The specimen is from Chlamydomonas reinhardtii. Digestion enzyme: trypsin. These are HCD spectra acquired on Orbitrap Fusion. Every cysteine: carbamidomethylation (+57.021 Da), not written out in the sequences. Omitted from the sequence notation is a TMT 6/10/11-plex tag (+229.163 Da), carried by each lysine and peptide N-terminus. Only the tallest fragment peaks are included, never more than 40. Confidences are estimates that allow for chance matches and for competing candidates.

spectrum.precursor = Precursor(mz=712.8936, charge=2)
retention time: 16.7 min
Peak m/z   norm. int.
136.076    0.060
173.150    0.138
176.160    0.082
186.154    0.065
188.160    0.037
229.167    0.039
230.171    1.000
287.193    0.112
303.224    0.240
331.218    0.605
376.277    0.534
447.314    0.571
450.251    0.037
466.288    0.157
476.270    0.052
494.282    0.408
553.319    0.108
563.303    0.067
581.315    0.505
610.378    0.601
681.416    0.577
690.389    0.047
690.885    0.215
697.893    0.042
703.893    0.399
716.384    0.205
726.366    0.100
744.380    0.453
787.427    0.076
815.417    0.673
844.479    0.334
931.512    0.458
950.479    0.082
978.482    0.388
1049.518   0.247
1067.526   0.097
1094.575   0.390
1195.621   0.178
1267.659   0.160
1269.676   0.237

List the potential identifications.
TYSYAYAK
Match probability: 99%

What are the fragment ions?
136.076 -> imm Y | 230.171 -> cleaved tag | 303.224 -> a_1 | 331.218 -> b_1 | 376.277 -> y_1 | 447.314 -> y_2 | 466.288 -> a_2 | 476.270 -> b_2-H2O | 494.282 -> b_2 | 553.319 -> a_3 | 563.303 -> b_3-H2O | 581.315 -> b_3 | 610.378 -> y_3 | 681.416 -> y_4 | 703.893 -> prec-H2O++ | 716.384 -> a_4 | 726.366 -> b_4-H2O | 744.380 -> b_4 | 787.427 -> a_5 | 815.417 -> b_5 | 844.479 -> y_5 | 931.512 -> y_6 | 950.479 -> a_6 | 978.482 -> b_6 | 1049.518 -> b_7 | 1094.575 -> y_7

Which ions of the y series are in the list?
y1, y2, y3, y4, y5, y6 and y7.

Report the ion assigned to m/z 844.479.
The annotation at m/z 844.479 is y_5, which stands for the last 5 residues (YAYAK), charge 1+.

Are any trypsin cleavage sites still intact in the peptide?
Missed cleavages: none.

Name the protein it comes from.
Fungal lipase-type domain-containing protein (CHLRE_09g399400v5, A0A2K3DCY5), residues 859 to 866.